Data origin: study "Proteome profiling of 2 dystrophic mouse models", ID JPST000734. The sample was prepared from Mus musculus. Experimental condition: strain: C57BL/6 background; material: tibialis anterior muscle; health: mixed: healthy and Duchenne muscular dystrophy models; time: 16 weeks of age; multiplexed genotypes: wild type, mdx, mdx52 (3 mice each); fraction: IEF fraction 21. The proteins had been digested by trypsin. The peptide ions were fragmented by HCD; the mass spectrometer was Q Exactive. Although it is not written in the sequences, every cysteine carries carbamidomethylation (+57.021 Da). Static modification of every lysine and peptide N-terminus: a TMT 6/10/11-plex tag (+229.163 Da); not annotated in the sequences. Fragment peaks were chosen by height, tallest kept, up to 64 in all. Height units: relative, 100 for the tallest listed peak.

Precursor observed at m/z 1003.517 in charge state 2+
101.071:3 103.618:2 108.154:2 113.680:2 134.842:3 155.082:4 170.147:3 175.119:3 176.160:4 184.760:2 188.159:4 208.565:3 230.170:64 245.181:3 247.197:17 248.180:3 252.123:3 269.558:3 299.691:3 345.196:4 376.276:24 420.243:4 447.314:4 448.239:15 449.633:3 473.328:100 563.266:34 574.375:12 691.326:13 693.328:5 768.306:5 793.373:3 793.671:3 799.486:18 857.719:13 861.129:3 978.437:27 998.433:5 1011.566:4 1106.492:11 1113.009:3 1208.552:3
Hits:
  W(diox)DQTADQTPGATPK, probability 0.90
Modified residues: dioxidation on W1 | Theoretical neutral mass: 2005.0158 Da | Backbone bonds with an ion: 9 of 13 | Protein: Splicing factor 3B subunit 1 (Sf3b1, Q99NB9) | Protein positions: 200-213 | Neutral mass: 2005.019 Da
Ion assignments:
101.071 3 immonium Q
103.618 2 ?
108.154 2 ?
113.680 2 ?
134.842 3 ?
155.082 4 internal PG
170.147 3 ?
175.119 3 ?
176.160 4 ?
184.760 2 ?
188.159 4 ?
208.565 3 ?
230.170 64 intact tag
245.181 3 ?
247.197 17 ?
248.180 3 ?
252.123 3 ?
269.558 3 ?
299.691 3 ?
345.196 4 ?
376.276 24 y1
420.243 4 a1
447.314 4 ?
448.239 15 b1
449.633 3 ?
473.328 100 y2
563.266 34 b2
574.375 12 y3
691.326 13 b3
693.328 5 ?
768.306 5 ?
793.373 3 ?
793.671 3 ?
799.486 18 y6
857.719 13 ?
861.129 3 ?
978.437 27 b6
998.433 5 ?
1011.566 4 y8-NH3
1106.492 11 b7
1113.009 3 ?
1208.552 3 ?